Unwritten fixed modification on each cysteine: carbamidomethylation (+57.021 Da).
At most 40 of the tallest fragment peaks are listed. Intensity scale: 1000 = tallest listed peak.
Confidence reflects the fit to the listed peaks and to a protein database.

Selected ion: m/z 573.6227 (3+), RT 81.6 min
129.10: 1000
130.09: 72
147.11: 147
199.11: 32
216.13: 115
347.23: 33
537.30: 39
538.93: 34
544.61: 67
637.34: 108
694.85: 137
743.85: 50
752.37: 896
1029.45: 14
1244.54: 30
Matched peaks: y_1 +K 147.11, y_3 +SL 347.23, y_9²⁺ 537.30, y_11²⁺ +AE 637.34, y_12²⁺ +D 694.85, y_13²⁺ +D 752.37, y_14³⁺ +K 544.61, b_2 +SK 216.13, y_1-H2O 129.10, y_1-NH3 130.09, y_13-NH3²⁺ 743.85, b_2-NH3 199.11
Best match: SKDDAEEREAIQSLK
Posterior probability: 0.90
Modified residues: none; Chemical formula: C70H119N21O29; Precursor error: -1.2 ppm; Cleavages seen: 7 of 14; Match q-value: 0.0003; Protein: 30S ribosomal protein S1 (rpsA, Q88M03); Position in protein: 539-553; Measured neutral mass: 1717.846 Da; Order not shown by the fragments: A5-E6, E7-Q12, S13-L14

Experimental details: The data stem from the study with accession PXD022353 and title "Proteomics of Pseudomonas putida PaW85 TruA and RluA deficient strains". Organism: Pseudomonas putida KT2440. Sample conditions: strain: PaW85 (KT2440 isogenic); material: whole cells; genotype: truA deletion; medium: M9 glucose + casamino acids; time: mid-log phase. The protease here was trypsin. Instrument used: LTQ Orbitrap XL.